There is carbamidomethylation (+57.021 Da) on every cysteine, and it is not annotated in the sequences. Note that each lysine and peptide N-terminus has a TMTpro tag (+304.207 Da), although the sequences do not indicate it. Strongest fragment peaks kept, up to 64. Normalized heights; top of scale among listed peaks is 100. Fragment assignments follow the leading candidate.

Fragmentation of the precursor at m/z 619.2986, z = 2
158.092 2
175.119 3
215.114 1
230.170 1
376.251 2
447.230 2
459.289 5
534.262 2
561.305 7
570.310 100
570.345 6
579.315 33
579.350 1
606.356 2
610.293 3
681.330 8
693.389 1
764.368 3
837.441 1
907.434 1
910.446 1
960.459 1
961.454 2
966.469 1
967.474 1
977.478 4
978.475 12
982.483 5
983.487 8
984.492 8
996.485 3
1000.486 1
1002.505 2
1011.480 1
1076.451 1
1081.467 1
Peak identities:
570.31 prec-H3PO4²⁺
681.33 y7
459.29 b2-H3PO4
764.37 y8-H3PO4
175.12 y1
610.29 prec-H2O²⁺
376.25 b1
447.23 y5
158.09 y1-NH3
534.26 y6
606.36 b3-H3PO4
837.44 b6-H3PO4
215.11 y2-NH3
693.39 b4-H3PO4
Peptide candidates:
* AT[+79.9663]FSGSAGR, 99%
Molecular formula: C43[13C]7H82N13[15N]2O19P
Calculated monoisotopic mass: 1236.5825 Da
Mass error: +0.2 ppm
Backbone bonds with an ion: 5 of 8
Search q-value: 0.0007
Taxon: Homo sapiens
Observed mass: 1236.583 Da

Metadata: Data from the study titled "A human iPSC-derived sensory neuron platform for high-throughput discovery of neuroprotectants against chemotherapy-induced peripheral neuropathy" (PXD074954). Material from Homo sapiens was analysed. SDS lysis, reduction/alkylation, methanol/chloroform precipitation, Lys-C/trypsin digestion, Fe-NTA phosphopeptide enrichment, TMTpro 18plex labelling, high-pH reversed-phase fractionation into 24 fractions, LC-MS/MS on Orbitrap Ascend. Conditions of this sample: run type: fraction series; extract: Fe-NTA phosphopeptide enrichment; fraction: 14. The enzyme used for digestion was trypsin. Spectra from Orbitrap Ascend, fragmentation method HCD.